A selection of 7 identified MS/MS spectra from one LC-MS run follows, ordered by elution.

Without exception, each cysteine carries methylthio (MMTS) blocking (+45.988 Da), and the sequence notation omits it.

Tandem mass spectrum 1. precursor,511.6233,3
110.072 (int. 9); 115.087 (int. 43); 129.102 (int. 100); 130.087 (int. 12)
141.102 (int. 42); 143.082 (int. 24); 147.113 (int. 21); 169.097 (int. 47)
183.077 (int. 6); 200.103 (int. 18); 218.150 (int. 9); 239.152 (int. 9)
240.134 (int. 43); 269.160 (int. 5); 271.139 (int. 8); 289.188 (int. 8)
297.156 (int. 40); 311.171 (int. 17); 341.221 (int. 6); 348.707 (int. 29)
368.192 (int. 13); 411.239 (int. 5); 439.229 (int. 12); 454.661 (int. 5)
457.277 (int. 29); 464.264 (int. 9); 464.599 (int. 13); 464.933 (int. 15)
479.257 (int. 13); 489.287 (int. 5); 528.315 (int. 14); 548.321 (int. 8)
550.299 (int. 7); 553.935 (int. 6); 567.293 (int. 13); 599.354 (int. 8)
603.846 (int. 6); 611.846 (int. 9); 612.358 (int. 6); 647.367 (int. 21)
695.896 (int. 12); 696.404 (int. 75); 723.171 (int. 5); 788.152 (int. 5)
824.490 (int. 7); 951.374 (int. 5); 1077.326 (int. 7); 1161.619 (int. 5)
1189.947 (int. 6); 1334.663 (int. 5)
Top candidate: AAPAQAAQKPAAPAAAK
Estimated confidence: 0.99
Other contenders: none
Fragment annotation:
m/z 129.102: y1-H2O
m/z 696.404: y8
m/z 169.097: internal AP
m/z 240.134: b3
m/z 115.087: a2
m/z 141.102: internal AP-CO
m/z 297.156: internal PAQ
m/z 457.277: y5
m/z 348.707: y8(2+)
m/z 143.082: b2
m/z 147.113: y1
m/z 647.367: y14(2+)
m/z 200.103: internal AQ
m/z 311.171: b4
m/z 464.933: y15(3+)+2i
m/z 528.315: y6
m/z 368.192: internal APAQ
m/z 567.293: internal PAQAAQ
m/z 464.599: y15(3+)+i
m/z 439.229: b5
m/z 130.087: y1-NH3
m/z 695.896: y15(2+)
m/z 218.150: y2
m/z 464.264: y15(3+)
m/z 611.846: y13(2+)
m/z 271.139: internal AQA
m/z 599.354: y7
m/z 289.188: y3
m/z 824.490: y9

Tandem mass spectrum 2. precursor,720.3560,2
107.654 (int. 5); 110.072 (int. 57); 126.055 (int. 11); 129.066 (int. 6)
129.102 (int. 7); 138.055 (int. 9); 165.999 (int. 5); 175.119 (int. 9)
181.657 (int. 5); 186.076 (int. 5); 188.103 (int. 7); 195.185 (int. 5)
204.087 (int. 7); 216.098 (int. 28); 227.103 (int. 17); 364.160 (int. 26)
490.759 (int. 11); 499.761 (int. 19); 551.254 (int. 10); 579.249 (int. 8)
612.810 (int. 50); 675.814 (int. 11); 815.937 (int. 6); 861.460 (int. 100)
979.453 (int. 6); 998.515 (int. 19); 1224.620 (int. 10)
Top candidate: TNPEHPNYVAAAR
Estimated confidence: 0.90
Other contenders: none
Fragment annotation:
m/z 861.460: y8
m/z 110.072: H immonium
m/z 612.810: y11(2+)
m/z 216.098: b2
m/z 364.160: internal PEH
m/z 998.515: y9
m/z 499.761: y9(2+)
m/z 227.103: internal PE
m/z 551.254: a5
m/z 1224.620: y11
m/z 175.119: y1
m/z 579.249: b5
m/z 188.103: a2

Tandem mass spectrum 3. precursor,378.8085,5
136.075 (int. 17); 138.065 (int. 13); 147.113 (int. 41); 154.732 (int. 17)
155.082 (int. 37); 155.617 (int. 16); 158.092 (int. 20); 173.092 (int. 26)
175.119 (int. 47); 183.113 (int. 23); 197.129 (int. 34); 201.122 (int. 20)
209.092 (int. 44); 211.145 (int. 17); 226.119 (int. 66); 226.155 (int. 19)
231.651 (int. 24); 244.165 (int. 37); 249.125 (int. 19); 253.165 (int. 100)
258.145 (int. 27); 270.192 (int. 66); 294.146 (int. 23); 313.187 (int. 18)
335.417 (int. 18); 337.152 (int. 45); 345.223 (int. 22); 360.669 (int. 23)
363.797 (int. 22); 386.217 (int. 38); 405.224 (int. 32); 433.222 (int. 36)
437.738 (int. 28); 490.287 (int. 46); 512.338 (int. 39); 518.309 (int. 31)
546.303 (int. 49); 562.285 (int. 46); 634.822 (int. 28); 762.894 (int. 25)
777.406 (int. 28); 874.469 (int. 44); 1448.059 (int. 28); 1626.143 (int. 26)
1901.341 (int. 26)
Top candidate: IRFEVENKPSKGETQK
Estimated confidence: 0.90
Other contenders: none
Fragment annotation:
m/z 253.165: b2-NH3
m/z 270.192: b2
m/z 546.303: b4
m/z 562.285: y5
m/z 874.469: y8
m/z 147.113: y1
m/z 433.222: internal RFE
m/z 518.309: a4
m/z 777.406: y7
m/z 437.738: y8(2+)
m/z 258.145: y2-NH3
m/z 313.187: internal KPS

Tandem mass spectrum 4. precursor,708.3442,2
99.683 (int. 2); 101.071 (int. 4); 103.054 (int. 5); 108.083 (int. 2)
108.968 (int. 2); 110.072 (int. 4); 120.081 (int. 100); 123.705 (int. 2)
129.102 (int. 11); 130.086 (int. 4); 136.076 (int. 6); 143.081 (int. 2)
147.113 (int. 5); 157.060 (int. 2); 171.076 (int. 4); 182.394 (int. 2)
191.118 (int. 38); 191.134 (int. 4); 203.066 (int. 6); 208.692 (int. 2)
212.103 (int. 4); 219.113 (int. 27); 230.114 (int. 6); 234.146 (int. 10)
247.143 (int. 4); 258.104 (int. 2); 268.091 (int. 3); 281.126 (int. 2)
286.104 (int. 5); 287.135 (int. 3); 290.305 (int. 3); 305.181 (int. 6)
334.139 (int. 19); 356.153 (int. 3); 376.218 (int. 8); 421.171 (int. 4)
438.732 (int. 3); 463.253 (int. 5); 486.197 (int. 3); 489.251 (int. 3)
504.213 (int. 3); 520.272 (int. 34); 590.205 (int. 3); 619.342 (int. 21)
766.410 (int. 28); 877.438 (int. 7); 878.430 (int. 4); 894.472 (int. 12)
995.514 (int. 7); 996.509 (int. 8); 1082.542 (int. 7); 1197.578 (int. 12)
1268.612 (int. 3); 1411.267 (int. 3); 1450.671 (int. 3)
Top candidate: FADSTQFVGSAASK
Estimated confidence: 0.99
Other contenders: none
Fragment annotation:
m/z 120.081: F immonium
m/z 191.118: a2
m/z 520.272: y6
m/z 766.410: y8
m/z 219.113: b2
m/z 619.342: y7
m/z 334.139: b3
m/z 1197.578: y12
m/z 894.472: y9
m/z 129.102: y1-H2O
m/z 234.146: y2
m/z 996.509: y10+i
m/z 376.218: y4
m/z 1082.542: y11
m/z 877.438: y9-NH3
m/z 995.514: y10
m/z 230.114: internal TQ
m/z 305.181: y3
m/z 203.066: internal DS
m/z 463.253: y5
m/z 147.113: y1
m/z 101.071: Q immonium
m/z 130.086: y1-NH3
m/z 421.171: b4
m/z 247.143: internal FV
m/z 212.103: internal TQ-H2O
m/z 438.732: y9-H2O(2+)
m/z 504.213: b5-H2O
m/z 1268.612: y13
m/z 287.135: internal GSAA
m/z 489.251: y10-H2O(2+)
m/z 143.081: internal AA

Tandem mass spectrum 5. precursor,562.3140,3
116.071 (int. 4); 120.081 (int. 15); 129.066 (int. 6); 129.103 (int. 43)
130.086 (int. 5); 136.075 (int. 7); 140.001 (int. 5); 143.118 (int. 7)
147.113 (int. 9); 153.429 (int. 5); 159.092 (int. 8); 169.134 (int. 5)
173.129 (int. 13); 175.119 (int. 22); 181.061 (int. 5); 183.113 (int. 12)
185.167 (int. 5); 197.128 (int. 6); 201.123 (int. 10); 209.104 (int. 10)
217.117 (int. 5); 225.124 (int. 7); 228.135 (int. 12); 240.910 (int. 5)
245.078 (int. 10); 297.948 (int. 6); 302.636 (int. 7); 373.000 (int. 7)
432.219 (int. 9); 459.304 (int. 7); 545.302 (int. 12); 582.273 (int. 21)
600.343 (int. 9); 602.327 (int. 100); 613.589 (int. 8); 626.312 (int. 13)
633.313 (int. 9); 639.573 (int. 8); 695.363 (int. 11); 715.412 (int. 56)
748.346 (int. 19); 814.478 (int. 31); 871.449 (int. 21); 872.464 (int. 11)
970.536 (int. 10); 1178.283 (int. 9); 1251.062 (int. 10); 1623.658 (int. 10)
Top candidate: EKADLSVQVIGLQER
Estimated confidence: 0.90
Other contenders: none
Fragment annotation:
m/z 602.327: y5
m/z 715.412: y6
m/z 814.478: y7
m/z 175.119: y1
m/z 871.449: b8
m/z 173.129: internal LS-CO
m/z 626.312: b6-H2O
m/z 545.302: y4
m/z 228.135: internal VQ
m/z 183.113: internal LS-H2O
m/z 201.123: internal LS
m/z 970.536: b9
m/z 432.219: y3

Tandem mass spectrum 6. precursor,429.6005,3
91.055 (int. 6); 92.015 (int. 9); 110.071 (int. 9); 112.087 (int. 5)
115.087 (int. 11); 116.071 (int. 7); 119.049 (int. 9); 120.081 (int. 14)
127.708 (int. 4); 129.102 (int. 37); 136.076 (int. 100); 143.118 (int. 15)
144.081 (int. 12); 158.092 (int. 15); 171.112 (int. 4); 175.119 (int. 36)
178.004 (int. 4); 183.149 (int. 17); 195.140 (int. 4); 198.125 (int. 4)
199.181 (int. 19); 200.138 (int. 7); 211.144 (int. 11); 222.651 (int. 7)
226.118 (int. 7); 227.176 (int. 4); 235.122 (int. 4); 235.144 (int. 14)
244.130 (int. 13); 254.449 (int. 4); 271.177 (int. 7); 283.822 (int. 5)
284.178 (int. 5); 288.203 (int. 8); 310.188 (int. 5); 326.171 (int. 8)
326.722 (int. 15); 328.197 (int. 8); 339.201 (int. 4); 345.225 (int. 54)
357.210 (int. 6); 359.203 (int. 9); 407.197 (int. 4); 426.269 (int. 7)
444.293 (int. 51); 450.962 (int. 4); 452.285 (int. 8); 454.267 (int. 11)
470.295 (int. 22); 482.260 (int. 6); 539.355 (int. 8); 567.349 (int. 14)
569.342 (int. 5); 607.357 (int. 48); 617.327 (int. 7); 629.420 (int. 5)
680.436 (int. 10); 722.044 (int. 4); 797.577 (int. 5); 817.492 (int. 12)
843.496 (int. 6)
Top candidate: LLKDPLYVGLR
Estimated confidence: 0.99
Other contenders: none
Fragment annotation:
m/z 136.076: Y immonium
m/z 345.225: y3
m/z 444.293: y4
m/z 607.357: y5
m/z 175.119: y1
m/z 470.295: b4
m/z 199.181: a2
m/z 183.149: internal PL-CO
m/z 158.092: y1-NH3
m/z 143.118: internal GL-CO
m/z 567.349: b5
m/z 244.130: internal KD
m/z 817.492: y7
m/z 454.267: internal LKDP
m/z 211.144: internal PL
m/z 680.436: b6
m/z 539.355: a5
m/z 326.171: internal DPL
m/z 288.203: y2
m/z 452.285: b4-H2O
m/z 328.197: y3-NH3
m/z 222.651: y4(2+)
m/z 271.177: y2-NH3
m/z 357.210: internal LKD
m/z 843.496: b7
m/z 112.087: R-NH3 immonium
m/z 284.178: b5(2+)
m/z 171.112: internal GL
m/z 227.176: b2

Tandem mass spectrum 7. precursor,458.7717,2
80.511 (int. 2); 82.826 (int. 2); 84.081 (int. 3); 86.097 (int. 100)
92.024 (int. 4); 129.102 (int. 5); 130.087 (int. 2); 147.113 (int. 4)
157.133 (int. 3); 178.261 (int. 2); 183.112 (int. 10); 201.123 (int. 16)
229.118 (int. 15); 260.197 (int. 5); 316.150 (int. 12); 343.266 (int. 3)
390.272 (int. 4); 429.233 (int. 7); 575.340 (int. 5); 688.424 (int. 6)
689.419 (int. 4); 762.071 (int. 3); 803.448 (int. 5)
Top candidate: LDLSDLLK
Estimated confidence: 0.99
Other contenders: none
Fragment annotation:
m/z 86.097: L/I immonium
m/z 201.123: a2
m/z 229.118: b2
m/z 316.150: internal DLS
m/z 429.233: b4
m/z 688.424: y6
m/z 575.340: y5
m/z 803.448: y7
m/z 260.197: y2
m/z 129.102: y1-H2O
m/z 147.113: y1
m/z 84.081: K-NH3 immonium
m/z 130.087: y1-NH3

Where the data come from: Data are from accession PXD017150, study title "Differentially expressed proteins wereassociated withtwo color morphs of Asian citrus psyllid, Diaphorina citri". Material from Diaphorina citri was analysed. The study compares protein profiles of blue and non-blue (gray and yellow) color morphs of the Asian citrus psyllid, which differ in flight capacity and in how efficiently they transmit the Huanglongbing-associated bacterium. It also asks how infection with that bacterium changes the abundance of immunity-related proteins in each morph. The protein sample was treated with trypsin for digestion. The mass spectrometer used for acquisition was Q Exactive.